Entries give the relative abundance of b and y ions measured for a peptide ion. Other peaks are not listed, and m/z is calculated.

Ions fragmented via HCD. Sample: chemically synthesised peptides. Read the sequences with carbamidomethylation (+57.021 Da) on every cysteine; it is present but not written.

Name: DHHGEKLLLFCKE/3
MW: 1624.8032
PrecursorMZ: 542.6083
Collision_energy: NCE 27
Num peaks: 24
148.060 66 y1
253.093 91 b2
276.155 30 y2
348.673 9 y5²⁺
352.659 16 b6²⁺
390.152 26 b3
405.215 10 y6²⁺
409.201 53 b7²⁺
436.186 29 y3
461.757 17 y7²⁺
465.743 79 b8²⁺
522.285 49 b9²⁺
576.216 9 b5
583.254 67 y4
595.819 14 b10²⁺
618.836 33 y10²⁺
675.835 20 b11²⁺
687.366 100 y11²⁺
696.339 80 y5
704.311 21 b6
739.882 13 b12²⁺
809.423 48 y6
817.395 10 b7
922.507 7 y7

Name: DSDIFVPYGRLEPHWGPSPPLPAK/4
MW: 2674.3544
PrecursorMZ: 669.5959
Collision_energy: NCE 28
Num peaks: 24
147.113 7 y1
203.066 19 b2
218.150 1 y2
315.203 26 y3
318.093 72 b3
403.742 4 y8²⁺
431.177 15 b4
525.293 5 y10²⁺
578.246 5 b5
593.822 2 y11²⁺
622.392 9 y6
642.348 31 y12²⁺
667.023 100 y18³⁺
677.314 2 b6
700.046 35 y19³⁺
749.069 79 y20³⁺
786.763 20 y21³⁺
806.477 12 y8
825.106 19 y22³⁺
863.499 20 y9
951.505 5 y17²⁺
1000.031 53 y18²⁺
1049.578 14 y10
1123.099 2 y20²⁺

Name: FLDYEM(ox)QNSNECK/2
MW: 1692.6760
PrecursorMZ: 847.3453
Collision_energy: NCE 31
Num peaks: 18
147.113 17 y1
261.160 62 b2
307.143 61 y2
376.187 100 b3
436.186 14 y3
513.703 4 y8²⁺
539.250 3 b4
550.229 32 y4
637.261 50 y5
659.756 4 y10²⁺
717.269 3 y11²⁺
751.304 61 y6
815.328 13 b6
879.362 32 y7
1026.398 60 y8
1155.441 34 y9
1318.504 23 y10
1433.531 43 y11

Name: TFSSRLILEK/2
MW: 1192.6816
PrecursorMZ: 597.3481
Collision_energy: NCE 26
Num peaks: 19
147.113 53 y1
249.123 24 b2
276.155 37 y2
389.239 42 y3
403.232 3 b7²⁺
459.774 3 b8²⁺
473.290 15 y8²⁺
502.324 3 y4
524.295 8 b9²⁺
546.824 11 y9²⁺
579.289 8 b5
615.408 2 y5
692.373 10 b6
771.509 3 y6
805.457 54 b7
858.541 8 y7
918.541 71 b8
945.573 63 y8
1047.583 100 b9

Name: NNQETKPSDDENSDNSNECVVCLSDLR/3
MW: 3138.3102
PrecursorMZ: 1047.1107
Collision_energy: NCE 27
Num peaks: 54
175.119 13 y1
229.093 9 b2
288.203 42 y2
357.152 12 b3
403.230 14 y3
431.726 2 y7²⁺
486.194 17 b4
490.262 44 y4
561.276 3 y9²⁺
587.242 14 b5
603.346 26 y5
625.797 2 y10²⁺
682.818 1 y11²⁺
715.337 13 b6
726.334 2 y12²⁺
730.300 2 b13²⁺
763.377 100 y6
783.356 2 y13²⁺
787.814 4 b14²⁺
844.835 3 b15²⁺
862.445 89 y7
884.385 3 y15²⁺
888.351 7 b16²⁺
899.422 3 b8
941.407 2 y16²⁺
945.373 4 b17²⁺
961.514 31 y8
1009.894 16 b18²⁺
1014.449 5 b9
1089.909 7 b19²⁺
1121.544 39 y9
1129.476 4 b10
1139.443 6 b20²⁺
1188.978 2 b21²⁺
1212.998 12 y21²⁺
1250.587 18 y10
1258.518 8 b11
1268.993 2 b22²⁺
1277.045 3 y22²⁺
1325.535 2 b23²⁺
1327.569 3 y23²⁺
1364.630 11 y11
1372.561 6 b12
1392.090 4 y24²⁺
1426.564 2 b25²⁺
1451.662 8 y12
1456.120 2 y25²⁺
1459.593 3 b13
1565.705 4 y13
1574.620 5 b14
1680.732 2 y14
1688.663 3 b15
1775.695 1 b16
1889.738 1 b17

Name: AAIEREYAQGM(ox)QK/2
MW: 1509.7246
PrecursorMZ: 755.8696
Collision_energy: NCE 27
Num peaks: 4
479.228 50 y4
833.415 50 b7
904.452 50 b8
1032.511 100 b9

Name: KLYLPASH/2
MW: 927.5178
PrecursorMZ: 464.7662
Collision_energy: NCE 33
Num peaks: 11
156.077 100 y1
242.186 6 b2
243.109 35 y2
314.146 4 y3
405.250 4 b3
411.199 96 y4
518.334 5 b4
524.283 15 y5
687.346 17 y6
773.456 7 b7
800.430 12 y7